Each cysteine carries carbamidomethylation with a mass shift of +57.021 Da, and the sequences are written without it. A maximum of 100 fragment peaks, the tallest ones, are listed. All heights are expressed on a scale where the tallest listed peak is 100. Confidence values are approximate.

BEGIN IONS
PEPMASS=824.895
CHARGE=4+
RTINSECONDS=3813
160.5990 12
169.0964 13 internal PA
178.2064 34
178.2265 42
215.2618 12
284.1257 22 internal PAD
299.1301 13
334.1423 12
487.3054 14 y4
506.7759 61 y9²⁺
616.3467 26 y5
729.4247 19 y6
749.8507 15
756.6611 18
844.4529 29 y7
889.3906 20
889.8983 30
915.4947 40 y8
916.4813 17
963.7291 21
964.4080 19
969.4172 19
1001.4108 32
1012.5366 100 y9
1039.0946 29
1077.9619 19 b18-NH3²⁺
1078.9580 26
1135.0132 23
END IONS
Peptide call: QNK[GG]ANTAQEQQYGSHEENLPADLEALQR
Confidence: 60%
Observed mass: 3295.551 Da

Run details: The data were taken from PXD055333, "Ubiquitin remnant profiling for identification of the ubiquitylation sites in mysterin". The origin of the sample is Homo sapiens. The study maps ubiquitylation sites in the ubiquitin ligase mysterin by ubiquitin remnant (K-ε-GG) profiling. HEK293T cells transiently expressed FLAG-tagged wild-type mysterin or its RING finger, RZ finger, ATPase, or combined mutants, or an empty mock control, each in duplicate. Sample details: strain: HEK293T; material: cells; genotype: mysterin RING finger and RZ finger mutant (H4014N/H4509A) overexpression; extract: K-ε-GG ubiquitin remnant peptide enrichment. The proteins underwent trypsin digestion. The instrument in this experiment was Orbitrap Fusion Lumos; ions were fragmented by HCD.